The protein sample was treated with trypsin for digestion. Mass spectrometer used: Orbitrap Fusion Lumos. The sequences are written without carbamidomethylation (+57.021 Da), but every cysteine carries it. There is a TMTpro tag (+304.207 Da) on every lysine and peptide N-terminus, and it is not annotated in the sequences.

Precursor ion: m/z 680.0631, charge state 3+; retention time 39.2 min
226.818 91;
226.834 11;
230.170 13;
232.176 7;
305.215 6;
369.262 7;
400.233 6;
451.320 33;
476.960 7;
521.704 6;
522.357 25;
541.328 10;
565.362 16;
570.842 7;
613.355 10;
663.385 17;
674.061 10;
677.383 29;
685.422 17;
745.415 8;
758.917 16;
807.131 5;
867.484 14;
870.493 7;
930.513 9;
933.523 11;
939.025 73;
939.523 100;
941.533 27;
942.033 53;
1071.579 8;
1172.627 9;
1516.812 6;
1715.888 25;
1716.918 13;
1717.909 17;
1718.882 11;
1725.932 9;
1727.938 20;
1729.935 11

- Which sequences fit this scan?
  KQ(+0.98)TGGSGQYAK
Probability correct: 99%

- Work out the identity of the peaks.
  {"y1+": 451.320, "y2+": 522.357, "y3+": 685.422, "y5+": 870.493, "y8+": 1071.579, "y9+": 1172.627, "b1++": 369.262, "b5++": 541.328, "b7++": 613.355, "b8++": 677.383, "b9+": 1516.812, "b9++": 758.917, "y6-H2O+": 939.523, "precursor-H2O+++": 674.061, "whole tag": 305.215}

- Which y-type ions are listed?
  y1, y2, y3, y5, y8 and y9.